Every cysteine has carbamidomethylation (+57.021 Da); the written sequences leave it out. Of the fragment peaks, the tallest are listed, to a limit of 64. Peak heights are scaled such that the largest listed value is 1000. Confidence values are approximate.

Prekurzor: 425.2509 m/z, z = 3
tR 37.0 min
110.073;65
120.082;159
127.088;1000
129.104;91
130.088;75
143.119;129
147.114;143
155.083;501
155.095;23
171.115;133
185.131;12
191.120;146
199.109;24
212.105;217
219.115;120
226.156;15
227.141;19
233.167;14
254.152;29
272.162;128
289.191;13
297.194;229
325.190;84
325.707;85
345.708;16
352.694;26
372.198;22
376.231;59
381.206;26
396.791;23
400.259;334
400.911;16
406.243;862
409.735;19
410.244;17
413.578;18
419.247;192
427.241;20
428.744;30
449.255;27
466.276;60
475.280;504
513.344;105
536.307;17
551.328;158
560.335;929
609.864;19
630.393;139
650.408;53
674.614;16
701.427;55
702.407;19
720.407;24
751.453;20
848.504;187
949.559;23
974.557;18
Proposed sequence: GPGLTPTHLPGVK
Estimated confidence: very high, 99%
Molecular formula: C58H96N16O16
Precursor mass error: +9.3 ppm
Explained intensity: 87%
Backbone bonds with an ion: 10 of 12
Precursor neutral mass: 1272.731 Da
Order not shown by the fragments: P10-V12
Marked peaks: 147.114: y1; 400.259: y4; 513.344: y5; 650.408: y6; 325.707: y6^2; 751.453: y7; 376.231: y7^2; 848.504: y8; 949.559: y9; 475.280: y9^2; 560.335: y11^2; 406.243: y12^3; 155.083: b2; 212.105: b3; 325.190: b4; 381.206: b8^2; 129.104: y1-H2O; 130.088: y1-NH3; 466.276: y9-H2O^2; 551.328: y11-H2O^2; 372.198: b8-H2O^2; 428.744: b9-H2O^2; 127.088: a2; 297.194: a4; 419.247: precursor-H2O^3; 143.119: internal-GL-CO; 171.115: internal-GL; 199.109: internal-TP; 254.152: internal-PGV; 272.162: internal-GLT; 449.255: internal-PTHL; 110.073: Imm-H

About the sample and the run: Organism(s): Homo sapiens. The peptides result from digestion with trypsin. The experiment used HCD for fragmentation.